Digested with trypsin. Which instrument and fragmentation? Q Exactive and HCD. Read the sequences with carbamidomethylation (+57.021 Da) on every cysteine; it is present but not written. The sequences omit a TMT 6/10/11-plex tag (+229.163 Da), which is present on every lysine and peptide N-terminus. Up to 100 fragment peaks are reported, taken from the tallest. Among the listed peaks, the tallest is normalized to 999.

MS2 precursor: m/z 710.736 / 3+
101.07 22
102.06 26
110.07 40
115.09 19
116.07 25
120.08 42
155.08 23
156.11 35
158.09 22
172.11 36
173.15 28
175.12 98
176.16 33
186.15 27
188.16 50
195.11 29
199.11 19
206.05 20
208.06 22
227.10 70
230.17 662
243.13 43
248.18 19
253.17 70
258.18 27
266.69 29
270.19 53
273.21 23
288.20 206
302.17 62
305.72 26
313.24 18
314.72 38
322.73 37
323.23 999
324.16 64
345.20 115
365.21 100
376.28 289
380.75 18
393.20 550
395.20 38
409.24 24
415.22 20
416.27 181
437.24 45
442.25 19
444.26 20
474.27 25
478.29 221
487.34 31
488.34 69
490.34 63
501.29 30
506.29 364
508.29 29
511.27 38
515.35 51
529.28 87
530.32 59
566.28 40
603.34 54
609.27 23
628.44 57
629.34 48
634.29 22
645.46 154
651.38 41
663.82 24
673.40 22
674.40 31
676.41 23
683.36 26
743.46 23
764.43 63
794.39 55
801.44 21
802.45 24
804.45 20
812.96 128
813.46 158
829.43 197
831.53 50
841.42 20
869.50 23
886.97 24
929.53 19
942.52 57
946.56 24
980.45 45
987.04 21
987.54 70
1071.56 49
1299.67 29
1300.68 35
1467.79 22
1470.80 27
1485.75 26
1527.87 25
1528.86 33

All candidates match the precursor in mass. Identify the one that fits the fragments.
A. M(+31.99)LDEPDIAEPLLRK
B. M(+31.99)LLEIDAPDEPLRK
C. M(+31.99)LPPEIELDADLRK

Answer: C, M(+31.99)LPPEIELDADLRK. Matched b and y ions per candidate: 9 for A, 9 for B and 22 for C.

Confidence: good
Explained peaks: 102.06 (immonium E) | 195.11 (int. PP) | 199.11 (int. PE-CO) | 227.10 (int. PE) | 230.17 (whole tag) | 243.13 (int. EI) | 258.18 (y2-NH3++) | 266.69 (y2++) | 270.19 (int. LR) | 314.72 (y3-NH3++) | 323.23 (y3++) | 324.16 (int. PPE) | 365.21 (a1) | 376.28 (y1) | 380.75 (y4++) | 393.20 (b1) | 416.27 (y5++) | 437.24 (int. LPPE) | 478.29 (a2) | 506.29 (b2) | 515.35 (y2-NH3) | 530.32 (y7++) | 566.28 (int. PPEIE) | 603.34 (b3) | 628.44 (y3-NH3) | 645.46 (y3) | 651.38 (y9++) | 743.46 (y4-NH3) | 764.43 (y11++) | 801.44 (a5) | 804.45 (y12-NH3++) | 812.96 (y12++) | 813.46 (y12++ isotope) | 829.43 (b5) | 831.53 (y5) | 869.50 (y13++) | 929.53 (y6-NH3) | 942.52 (b6) | 946.56 (y6) | 1071.56 (b7) | 1299.67 (b9) | 1300.68 (b9 isotope) | 1485.75 (b11) | 1527.87 (y11) | 1528.86 (y11 isotope)